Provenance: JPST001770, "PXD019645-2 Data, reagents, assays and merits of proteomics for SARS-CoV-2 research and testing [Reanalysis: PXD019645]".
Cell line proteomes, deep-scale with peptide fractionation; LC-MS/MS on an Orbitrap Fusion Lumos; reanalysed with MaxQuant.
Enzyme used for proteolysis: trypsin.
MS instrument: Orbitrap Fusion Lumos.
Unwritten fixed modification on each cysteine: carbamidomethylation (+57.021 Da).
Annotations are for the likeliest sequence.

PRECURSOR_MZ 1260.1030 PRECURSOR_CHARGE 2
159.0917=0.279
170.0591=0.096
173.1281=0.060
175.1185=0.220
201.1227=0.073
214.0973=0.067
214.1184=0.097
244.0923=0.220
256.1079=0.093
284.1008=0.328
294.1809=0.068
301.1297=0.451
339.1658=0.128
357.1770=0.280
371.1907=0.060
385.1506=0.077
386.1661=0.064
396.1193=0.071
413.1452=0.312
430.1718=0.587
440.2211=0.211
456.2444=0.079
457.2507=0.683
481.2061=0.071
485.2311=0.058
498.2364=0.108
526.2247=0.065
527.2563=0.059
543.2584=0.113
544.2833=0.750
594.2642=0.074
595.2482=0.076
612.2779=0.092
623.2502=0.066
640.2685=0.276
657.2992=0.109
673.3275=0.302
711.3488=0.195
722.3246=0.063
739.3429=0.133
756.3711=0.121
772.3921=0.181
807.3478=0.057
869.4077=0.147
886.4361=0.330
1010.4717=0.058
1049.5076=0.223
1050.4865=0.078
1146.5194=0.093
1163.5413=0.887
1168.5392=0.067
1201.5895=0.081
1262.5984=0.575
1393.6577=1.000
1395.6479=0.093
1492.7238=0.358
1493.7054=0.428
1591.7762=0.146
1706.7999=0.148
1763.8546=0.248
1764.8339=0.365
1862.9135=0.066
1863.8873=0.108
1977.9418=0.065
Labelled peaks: 175.1185 y_1 +R, 457.2507 y_4 +PGQ, 544.2833 y_5 +S, 673.3275 y_6 +E, 772.3921 y_7 +V, 886.4361 y_8 +N, 1049.5076 y_9 +Y, 1163.5413 y_10 +N, 1262.5984 y_11 +V, 1393.6577 y_12 +M, 1492.7238 y_13 +V, 1591.7762 y_14 +V, 1706.7999 y_15 +D, 1763.8546 y_16 +G, 1862.9135 y_17 +V, 301.1297 b_2 +WN, 430.1718 b_3 +E, 543.2584 b_4 +L, 657.2992 b_5 +N, 756.3711 b_6 +V, 440.2211 y_4-NH3, 527.2563 y_5-NH3, 869.4077 y_8-NH3, 1146.5194 y_10-NH3, 284.1008 b_2-NH3, 413.1452 b_3-NH3, 526.2247 b_4-NH3, 640.2685 b_5-NH3, 739.3429 b_6-NH3, 1010.4717 b_9-NH3, 214.1184 NV internal, 244.0923 NE internal, 339.1658 NEL-H2O internal, 357.1770 NEL internal, 371.1907 VGDV internal, 386.1661 NVGD internal, 456.2444 ELNV internal, 159.0917 W immonium
Best hit: WNELNVGDVVMVNYNVESPGQR [0.99]
PTMs: none
Molecular formula: C109H167N31O36S
Calculated mass: 2518.1911 Da
Precursor error: +0.1 ppm
Cleavages seen: 18 of 21